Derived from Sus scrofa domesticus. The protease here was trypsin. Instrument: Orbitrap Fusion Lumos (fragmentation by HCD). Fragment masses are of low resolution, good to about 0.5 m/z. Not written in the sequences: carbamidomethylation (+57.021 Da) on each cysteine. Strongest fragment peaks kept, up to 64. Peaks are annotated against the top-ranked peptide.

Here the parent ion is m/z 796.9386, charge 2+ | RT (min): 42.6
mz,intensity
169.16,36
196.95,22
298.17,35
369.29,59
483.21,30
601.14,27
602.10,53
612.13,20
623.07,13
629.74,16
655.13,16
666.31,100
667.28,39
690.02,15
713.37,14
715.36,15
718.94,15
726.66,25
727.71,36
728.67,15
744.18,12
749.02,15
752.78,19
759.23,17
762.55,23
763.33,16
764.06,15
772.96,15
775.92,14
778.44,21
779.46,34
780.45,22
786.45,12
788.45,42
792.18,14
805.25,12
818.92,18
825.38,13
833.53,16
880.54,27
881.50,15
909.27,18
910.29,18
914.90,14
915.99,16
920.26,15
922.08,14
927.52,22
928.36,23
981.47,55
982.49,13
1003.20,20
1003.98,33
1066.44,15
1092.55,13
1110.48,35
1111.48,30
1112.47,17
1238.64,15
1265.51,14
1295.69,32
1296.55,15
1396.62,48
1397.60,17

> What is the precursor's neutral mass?
1591.863 Da, which is the difference m/z − 1.00728 multiplied by 2.

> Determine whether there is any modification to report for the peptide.
None to report.

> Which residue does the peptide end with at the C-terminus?
The residue is arginine (R).

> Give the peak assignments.
169.16 a2, 196.95 b2, 298.17 b3, 369.29 y3, 483.21 b5, 612.13 b6, 666.31 y6, 667.28 y6 13C, 713.37 b7, 779.46 y7, 780.45 y7 13C, 880.54 y8, 881.50 y8 13C, 927.52 b9, 981.47 y9, 982.49 y9 13C, 1092.55 y10-H2O, 1110.48 y10, 1111.48 y10 13C, 1238.64 y11, 1295.69 y12, 1296.55 y12 13C, 1396.62 y13, 1397.60 y13 13C

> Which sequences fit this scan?
PVTGQETTLPLSPPR
Confidence: 0.99

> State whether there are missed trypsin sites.
No site was missed.

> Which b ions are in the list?
b2, b3, b5, b6, b7 and b9.

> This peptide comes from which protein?
Collagen alpha-1(XIV) chain (A0A480LFD9), residues 544 to 558 (other genes whose proteins hold it: 31).

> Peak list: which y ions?
y3, y6, y7, y8, y9, y10, y11, y12 and y13.